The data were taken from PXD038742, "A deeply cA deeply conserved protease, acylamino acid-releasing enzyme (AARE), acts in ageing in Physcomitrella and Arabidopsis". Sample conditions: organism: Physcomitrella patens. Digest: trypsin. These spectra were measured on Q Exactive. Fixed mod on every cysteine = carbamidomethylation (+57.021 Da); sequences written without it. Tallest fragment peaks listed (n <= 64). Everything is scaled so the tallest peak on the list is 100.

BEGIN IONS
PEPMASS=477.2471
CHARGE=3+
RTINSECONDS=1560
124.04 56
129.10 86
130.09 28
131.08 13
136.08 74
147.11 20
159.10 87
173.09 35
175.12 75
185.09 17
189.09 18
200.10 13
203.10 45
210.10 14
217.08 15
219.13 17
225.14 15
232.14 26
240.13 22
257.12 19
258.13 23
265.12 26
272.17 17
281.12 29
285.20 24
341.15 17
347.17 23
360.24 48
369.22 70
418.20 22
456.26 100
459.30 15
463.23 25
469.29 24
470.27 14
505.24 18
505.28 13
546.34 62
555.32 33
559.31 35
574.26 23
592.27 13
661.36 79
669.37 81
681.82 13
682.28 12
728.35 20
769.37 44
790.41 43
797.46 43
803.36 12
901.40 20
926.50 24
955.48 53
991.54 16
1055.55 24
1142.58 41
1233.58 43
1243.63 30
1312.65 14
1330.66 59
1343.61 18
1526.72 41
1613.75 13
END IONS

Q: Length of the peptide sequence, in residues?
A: Number of residues: 13.

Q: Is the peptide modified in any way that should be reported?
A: No, there is none to report.

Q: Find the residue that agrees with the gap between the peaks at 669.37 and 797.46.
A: Delta = 128.09; match: lysine (K) (residue mass 128.09).

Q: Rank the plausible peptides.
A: {"VSTSEEKNVSPPR": "very high, 99%"}

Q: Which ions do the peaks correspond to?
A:
y4 456.26
y6 669.37
y1 175.12
y3 369.22
y12 1330.66
y7 797.46
y10 1142.58
y5 555.32
y11 1243.63
y8 926.50
y9 1055.55
y2 272.17
y12-H2O 1312.65

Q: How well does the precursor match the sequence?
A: The mass error is -1.0 ppm, as the calculated m/z is 477.2476.